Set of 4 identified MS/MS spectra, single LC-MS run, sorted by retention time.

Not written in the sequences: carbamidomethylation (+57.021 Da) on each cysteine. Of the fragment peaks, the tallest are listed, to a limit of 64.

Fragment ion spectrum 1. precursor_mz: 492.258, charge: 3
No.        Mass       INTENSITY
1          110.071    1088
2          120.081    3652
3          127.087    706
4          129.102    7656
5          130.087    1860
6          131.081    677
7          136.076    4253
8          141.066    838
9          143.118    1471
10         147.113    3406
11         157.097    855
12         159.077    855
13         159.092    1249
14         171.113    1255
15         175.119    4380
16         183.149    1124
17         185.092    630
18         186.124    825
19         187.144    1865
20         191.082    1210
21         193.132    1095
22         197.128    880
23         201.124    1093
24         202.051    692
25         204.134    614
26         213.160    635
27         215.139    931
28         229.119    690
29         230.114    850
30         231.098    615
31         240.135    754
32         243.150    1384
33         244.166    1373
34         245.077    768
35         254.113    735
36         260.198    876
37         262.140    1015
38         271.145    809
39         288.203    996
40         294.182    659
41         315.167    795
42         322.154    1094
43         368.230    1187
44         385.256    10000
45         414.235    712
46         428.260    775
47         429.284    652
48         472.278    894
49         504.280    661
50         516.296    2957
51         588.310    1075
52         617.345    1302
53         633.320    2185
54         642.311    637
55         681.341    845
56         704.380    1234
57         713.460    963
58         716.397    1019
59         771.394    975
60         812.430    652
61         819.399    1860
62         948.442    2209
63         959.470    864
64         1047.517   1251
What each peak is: 175.119 -> y1; 288.203 -> y2; 385.256 -> y3; 193.132 -> y3^2; 516.296 -> y4; 617.345 -> y5; 704.380 -> y6; 819.399 -> y7; 948.442 -> y8; 1047.517 -> y9; 588.310 -> y10^2; 681.341 -> y12^2; 171.113 -> b2; 771.394 -> b7; 959.470 -> b9; 368.230 -> y3-NH3; 642.311 -> b12-NH3^2; 143.118 -> a2; 315.167 -> GEK internal; 414.235 -> GEKV internal
First choice: LGEKVEDSTMPIR [high]
PTMs: none | Elemental formula: C62H107N17O22S | Share of listed intensity explained: 39% | Measured neutral mass: 1473.752 Da

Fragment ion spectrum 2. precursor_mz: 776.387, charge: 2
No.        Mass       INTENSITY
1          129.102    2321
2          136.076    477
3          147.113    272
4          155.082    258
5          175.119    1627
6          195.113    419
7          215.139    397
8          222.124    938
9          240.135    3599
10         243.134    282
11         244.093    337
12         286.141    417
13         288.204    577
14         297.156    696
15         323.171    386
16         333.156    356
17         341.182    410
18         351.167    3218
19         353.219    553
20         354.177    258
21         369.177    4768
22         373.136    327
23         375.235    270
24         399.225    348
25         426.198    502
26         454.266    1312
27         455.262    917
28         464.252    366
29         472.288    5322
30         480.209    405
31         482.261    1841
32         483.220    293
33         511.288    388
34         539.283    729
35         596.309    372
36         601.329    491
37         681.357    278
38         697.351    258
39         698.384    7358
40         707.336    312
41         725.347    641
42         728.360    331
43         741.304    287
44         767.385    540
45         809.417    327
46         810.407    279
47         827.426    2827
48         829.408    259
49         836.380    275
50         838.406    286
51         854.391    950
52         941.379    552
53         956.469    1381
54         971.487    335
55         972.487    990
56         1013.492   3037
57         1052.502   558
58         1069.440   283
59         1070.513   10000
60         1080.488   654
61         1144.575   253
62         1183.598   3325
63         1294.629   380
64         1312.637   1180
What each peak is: 175.119 -> y1; 288.204 -> y2; 375.235 -> y3; 472.288 -> y4; 601.329 -> y5; 698.384 -> y6; 827.426 -> y7; 956.469 -> y8; 1013.492 -> y9; 1070.513 -> y10; 1183.598 -> y11; 1312.637 -> y12; 240.135 -> b2; 369.177 -> b3; 482.261 -> b4; 539.283 -> b5; 596.309 -> b6; 725.347 -> b7; 854.391 -> b8; 1080.488 -> b10; 455.262 -> y4-NH3; 681.357 -> y6-NH3; 809.417 -> y7-H2O; 810.407 -> y7-NH3; 1052.502 -> y10-H2O; 1294.629 -> y12-H2O; 222.124 -> b2-H2O; 351.167 -> b3-H2O; 464.252 -> b4-H2O; 707.336 -> b7-H2O; 836.380 -> b8-H2O; 341.182 -> a3; 454.266 -> a4; 511.288 -> a5; 697.351 -> a7; 767.385 -> p-H2O^2; 215.139 -> EL-CO internal; 243.134 -> EL internal; 244.093 -> GGE internal; 373.136 -> GGEE internal
First choice: (-17.03)-QKELGGEEPEPSLR [high]
PTMs: cyclisation to pyroglutamate on the N-terminus | Elemental formula: C66H106N18O25 | Share of listed intensity explained: 85% | Measured neutral mass: 1550.759 Da

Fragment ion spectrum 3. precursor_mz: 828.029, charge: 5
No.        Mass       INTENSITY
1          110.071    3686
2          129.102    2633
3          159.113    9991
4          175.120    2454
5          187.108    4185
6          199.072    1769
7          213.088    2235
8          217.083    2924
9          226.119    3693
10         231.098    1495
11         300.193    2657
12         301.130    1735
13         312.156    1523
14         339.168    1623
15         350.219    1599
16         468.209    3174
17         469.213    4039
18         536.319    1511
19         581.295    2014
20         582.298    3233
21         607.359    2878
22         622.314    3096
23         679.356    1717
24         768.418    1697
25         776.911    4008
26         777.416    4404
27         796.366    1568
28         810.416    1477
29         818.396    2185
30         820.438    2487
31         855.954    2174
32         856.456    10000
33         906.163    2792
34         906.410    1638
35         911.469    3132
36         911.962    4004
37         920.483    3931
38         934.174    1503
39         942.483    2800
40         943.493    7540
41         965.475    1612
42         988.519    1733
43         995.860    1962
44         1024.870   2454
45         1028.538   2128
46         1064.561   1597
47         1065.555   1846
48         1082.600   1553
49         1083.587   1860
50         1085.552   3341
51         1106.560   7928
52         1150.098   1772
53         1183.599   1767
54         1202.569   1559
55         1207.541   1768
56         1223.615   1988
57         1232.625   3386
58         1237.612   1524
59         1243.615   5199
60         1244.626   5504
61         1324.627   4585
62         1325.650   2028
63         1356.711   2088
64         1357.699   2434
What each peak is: 175.120 -> y1; 856.456 -> y7; 943.493 -> y8; 1106.560 -> y9; 1243.615 -> y10; 622.314 -> y10^2; 1356.711 -> y11; 776.911 -> y13^2; 820.438 -> y14^2; 855.954 -> y15^2; 1183.599 -> y21^2; 187.108 -> b2; 300.193 -> b3; 536.319 -> b5; 607.359 -> b6; 1064.561 -> b11; 768.418 -> b16^2; 911.469 -> y16-NH3^2; 1223.615 -> y22-NH3^2; 920.483 -> b19-NH3^2; 159.113 -> a2; 301.130 -> HY internal; 350.219 -> LVH internal; 110.071 -> immonium H; 777.416 -> y13^2 isotope; 1065.555 -> b11 isotope; 1244.626 -> y10 isotope
First choice: SVLVHAGSQGQSSALLHPSPTNQQASPVIHYSPTNQQLR at M+1 [fairly high]
PTMs: none | Elemental formula: C178H284N56O58 | Share of listed intensity explained: 54% | Measured neutral mass: 4135.109 Da (M+1 peak)

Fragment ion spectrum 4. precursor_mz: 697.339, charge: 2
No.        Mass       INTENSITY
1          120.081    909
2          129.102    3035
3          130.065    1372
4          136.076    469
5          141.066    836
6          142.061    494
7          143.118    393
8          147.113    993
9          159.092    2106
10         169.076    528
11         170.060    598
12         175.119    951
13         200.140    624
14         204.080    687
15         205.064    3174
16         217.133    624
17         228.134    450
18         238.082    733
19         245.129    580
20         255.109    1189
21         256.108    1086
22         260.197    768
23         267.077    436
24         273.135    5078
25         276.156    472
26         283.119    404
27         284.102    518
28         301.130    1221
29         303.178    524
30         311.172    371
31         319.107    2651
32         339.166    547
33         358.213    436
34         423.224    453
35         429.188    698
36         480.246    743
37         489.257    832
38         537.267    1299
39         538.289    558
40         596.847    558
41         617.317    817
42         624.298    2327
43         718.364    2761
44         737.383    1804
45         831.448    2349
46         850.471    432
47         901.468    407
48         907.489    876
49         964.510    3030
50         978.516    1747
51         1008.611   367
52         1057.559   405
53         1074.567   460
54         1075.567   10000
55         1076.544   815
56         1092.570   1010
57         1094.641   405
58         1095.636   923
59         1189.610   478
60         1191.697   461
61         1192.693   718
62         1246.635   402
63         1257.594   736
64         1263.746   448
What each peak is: 147.113 -> y1; 276.156 -> y2; 423.224 -> y3; 480.246 -> y4; 537.267 -> y5; 624.298 -> y6; 737.383 -> y7; 850.471 -> y8; 907.489 -> y9; 964.510 -> y10; 1092.570 -> y11; 301.130 -> b2; 429.188 -> b3; 129.102 -> y1-H2O; 1074.567 -> y11-H2O; 283.119 -> b2-H2O; 284.102 -> b2-NH3; 273.135 -> a2; 228.134 -> GGI internal; 120.081 -> immonium F; 159.092 -> immonium W
First choice: NWQGGILSGGFEK at M+1 [fairly high]
PTMs: none | Elemental formula: C63H93N17O19 | Share of listed intensity explained: 38% | Measured neutral mass: 1392.663 Da (M+1 peak)
Likely also present: M(+15.99)GNPFLTQWQR (2+, m/z 697.34): 175.119 -> y1; 205.064 -> b2; 303.178 -> y2; 319.107 -> b3; 489.257 -> y3; 617.317 -> y4; 718.364 -> y5; 831.448 -> y6; 978.516 -> y7; 1075.567 -> y8; 1189.610 -> y9; 1246.635 -> y10

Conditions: The sample is from Homo sapiens. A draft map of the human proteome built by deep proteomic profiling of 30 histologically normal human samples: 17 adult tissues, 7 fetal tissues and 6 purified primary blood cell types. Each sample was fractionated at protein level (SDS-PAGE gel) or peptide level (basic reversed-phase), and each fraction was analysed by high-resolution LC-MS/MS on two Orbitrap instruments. The sample: clinical group: histologically normal; time: adult; material: natural killer cells; extract: SDS-PAGE gel protein fractionation; method: gel fractionation, LTQ Orbitrap Elite; fraction: 10. Proteins were cut into peptides with trypsin. The experiment used HCD for fragmentation.